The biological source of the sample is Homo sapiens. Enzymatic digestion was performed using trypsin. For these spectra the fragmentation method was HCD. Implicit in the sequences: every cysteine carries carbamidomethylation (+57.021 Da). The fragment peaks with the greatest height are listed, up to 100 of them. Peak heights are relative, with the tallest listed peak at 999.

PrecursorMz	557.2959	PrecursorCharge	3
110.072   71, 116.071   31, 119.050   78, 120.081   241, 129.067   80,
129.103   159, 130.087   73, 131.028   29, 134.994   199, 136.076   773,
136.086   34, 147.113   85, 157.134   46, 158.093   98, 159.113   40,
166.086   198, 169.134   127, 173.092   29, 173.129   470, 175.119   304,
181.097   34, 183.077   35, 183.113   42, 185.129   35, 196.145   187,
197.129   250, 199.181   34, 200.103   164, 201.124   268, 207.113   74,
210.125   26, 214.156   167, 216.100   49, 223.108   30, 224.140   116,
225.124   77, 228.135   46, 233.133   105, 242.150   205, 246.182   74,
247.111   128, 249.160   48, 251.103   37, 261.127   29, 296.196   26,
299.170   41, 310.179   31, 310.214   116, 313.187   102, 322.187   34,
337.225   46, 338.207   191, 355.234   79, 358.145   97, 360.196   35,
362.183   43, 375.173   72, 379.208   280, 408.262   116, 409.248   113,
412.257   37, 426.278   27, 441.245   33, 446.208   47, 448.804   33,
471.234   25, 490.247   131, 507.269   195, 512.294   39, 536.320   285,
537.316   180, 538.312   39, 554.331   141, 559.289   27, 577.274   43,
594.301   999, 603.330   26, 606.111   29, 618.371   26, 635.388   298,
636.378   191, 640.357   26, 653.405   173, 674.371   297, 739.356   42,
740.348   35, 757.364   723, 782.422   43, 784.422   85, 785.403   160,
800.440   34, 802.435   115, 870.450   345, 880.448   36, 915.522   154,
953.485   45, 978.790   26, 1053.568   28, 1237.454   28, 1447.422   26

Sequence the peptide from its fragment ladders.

Precursor m/z 557.2959 at 3+ works out to 1668.866 Da neutral mass.

The y-ion series, read from the C-terminus, with a start of 19.018 (water plus a proton):
y1 175.119: +156.101 = R
y2 322.187: +147.068 = F
y3 379.208: +57.021 = G
y4 507.269: +128.061 = Q
y5 594.301: +87.032 = S
y6 757.364: +163.063 = Y
y7 870.450: +113.086 = L/I
Final y -> MH+: 799.42 = an unassigned stretch

The b-ion series, read from the N-terminus, with a start of 1.007 (one proton):
b2 242.150: +241.143 = a gap that could be L/I + Q
b3 355.234: +113.084 = L/I
b4 426.278: +71.044 = A
b5 554.331: +128.053 = Q
b6 653.405: +99.074 = V
b7 800.440: +147.035 = M(+15.99)

Combined: [241.143]LAQVM[Oxidation]LYSQGFR. These steps give only the mass of each gap. Mass does not tell L from I, so L stands for either.

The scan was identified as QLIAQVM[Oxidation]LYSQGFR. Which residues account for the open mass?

The gap of 241.143 is QL, calculated 241.143.
Its calculated mass is 1668.866 Da, and the precursor gives 1668.866.

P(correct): 99%
Ion assignments: y1 at 175.119, y2 at 322.187, y3 at 379.208, y4 at 507.269, y5 at 594.301, y6 at 757.364, y7 at 870.450, b2 at 242.150, b3 at 355.234, b4 at 426.278, b5 at 554.331, b6 at 653.405, b7 at 800.440, y1-NH3 at 158.093, y3-NH3 at 362.183, y4-NH3 at 490.247, y5-NH3 at 577.274, y6-H2O at 739.356, y8-CH4SO at 953.485, b2-H2O at 224.140, b2-NH3 at 225.124, b3-H2O at 337.225, b3-NH3 at 338.207, b4-H2O at 408.262, b4-NH3 at 409.248, b5-H2O at 536.320, b6-H2O at 635.388, b6-NH3 at 636.378, b7-H2O at 782.422, a2 at 214.156, internal-IA-CO at 157.134, internal-IA at 185.129, internal-AQ at 200.103, internal-SQ at 216.100, internal-YS-CO at 223.108, internal-QV at 228.135, internal-M[Oxidation]L-CO at 233.133, internal-VM[Oxidation] at 247.111, internal-YS at 251.103, internal-M[Oxidation]L at 261.127, internal-AQV at 299.170, internal-IAQ at 313.187, internal-VM[Oxidation]L at 360.196, internal-QVM[Oxidation] at 375.173, internal-IAQV at 412.257, internal-AQVM[Oxidation] at 446.208, F immonium at 120.081, Y immonium at 136.076